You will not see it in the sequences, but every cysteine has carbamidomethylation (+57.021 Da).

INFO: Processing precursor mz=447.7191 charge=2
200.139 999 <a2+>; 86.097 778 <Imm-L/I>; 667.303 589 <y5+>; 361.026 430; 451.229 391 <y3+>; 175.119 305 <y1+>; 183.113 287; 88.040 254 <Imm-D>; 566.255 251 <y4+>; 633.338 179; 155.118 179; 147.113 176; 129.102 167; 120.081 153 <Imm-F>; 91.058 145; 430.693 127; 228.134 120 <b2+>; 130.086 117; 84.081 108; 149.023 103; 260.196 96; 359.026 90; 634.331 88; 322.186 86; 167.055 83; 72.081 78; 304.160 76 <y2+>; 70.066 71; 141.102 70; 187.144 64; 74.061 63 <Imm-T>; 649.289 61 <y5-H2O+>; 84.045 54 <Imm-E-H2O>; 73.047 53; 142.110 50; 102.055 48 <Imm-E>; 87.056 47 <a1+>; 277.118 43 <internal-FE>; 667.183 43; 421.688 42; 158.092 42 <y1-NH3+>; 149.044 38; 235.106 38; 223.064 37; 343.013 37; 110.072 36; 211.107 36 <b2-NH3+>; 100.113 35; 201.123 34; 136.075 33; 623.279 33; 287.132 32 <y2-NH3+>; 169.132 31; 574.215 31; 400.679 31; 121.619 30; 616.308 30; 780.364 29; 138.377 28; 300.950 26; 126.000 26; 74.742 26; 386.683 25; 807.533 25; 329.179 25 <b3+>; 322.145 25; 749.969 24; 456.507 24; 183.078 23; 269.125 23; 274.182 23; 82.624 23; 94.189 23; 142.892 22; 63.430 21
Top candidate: NLTDFER
How sure: very strong, 98%
Mods: none
Formula: C38H59N11O14
Monoisotopic mass: 893.4243 Da
Error: -0.7 ppm
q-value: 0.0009
Source protein: KOW domain-containing protein (ASPBRDRAFT_77378, A0A1L9UBR2)
Location: 153-159
Species: Aspergillus brasiliensis
Order not fixed by the main ion series: N1-L2

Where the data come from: Origin (species): Aspergillus brasiliensis CBS 101740. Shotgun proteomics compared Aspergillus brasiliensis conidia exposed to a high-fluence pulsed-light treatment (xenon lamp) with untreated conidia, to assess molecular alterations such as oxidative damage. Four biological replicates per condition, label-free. Recorded for this sample: strain: CBS 101740; material: conidia; treatment: pulsed light; dose: 1.24 J/cm2. The protease here was trypsin. Mass spectrometer used: Q Exactive HF.